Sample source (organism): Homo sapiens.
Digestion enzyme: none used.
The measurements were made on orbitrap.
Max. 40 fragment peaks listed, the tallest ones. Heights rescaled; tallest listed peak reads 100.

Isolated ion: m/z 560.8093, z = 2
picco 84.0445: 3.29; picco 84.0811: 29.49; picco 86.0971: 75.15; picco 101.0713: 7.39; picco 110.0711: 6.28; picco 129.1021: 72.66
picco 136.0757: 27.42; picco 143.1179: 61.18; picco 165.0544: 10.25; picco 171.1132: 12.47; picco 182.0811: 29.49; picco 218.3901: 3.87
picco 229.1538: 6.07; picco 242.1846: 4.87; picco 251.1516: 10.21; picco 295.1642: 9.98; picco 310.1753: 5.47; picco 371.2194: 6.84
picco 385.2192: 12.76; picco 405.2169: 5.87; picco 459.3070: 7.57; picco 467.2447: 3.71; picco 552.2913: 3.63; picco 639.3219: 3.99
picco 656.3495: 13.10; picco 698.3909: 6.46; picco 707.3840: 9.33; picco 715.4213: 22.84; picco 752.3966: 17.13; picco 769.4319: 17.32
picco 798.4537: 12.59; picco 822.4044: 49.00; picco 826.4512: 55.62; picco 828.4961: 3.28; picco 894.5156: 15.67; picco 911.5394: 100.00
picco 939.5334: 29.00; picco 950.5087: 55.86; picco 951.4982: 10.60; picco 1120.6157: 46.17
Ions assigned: y1 at 182.08, y2 at 295.16, y5 at 707.38, y6 at 822.40, y7 at 950.51, b2 at 171.11, b6 at 698.39, b7 at 826.45, b8 at 939.53, y7-NH3^2+ at 467.24, b7-NH3^2+ at 405.22, a2 at 143.12, a7 at 798.45, a8 at 911.54, p-NH3^2+ at 552.29, p at 1120.62, internal LK at 242.18, Q-NH3 immonium at 84.04, K-NH3 immonium at 84.08, L/I immonium at 86.10, Q immonium at 101.07, Y immonium at 136.08
Candidates, best first:
1. GLKDRQQLY - very high, 99%
Modifications: none | Formula: C49H81N15O15 | Share of listed intensity explained: 72% | Cleavages seen: 6 of 8 | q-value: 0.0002 | Organism: Homo sapiens | Precursor neutral mass: 1119.604 Da | Residues whose order the peaks leave open: G1-L2, R5-Q6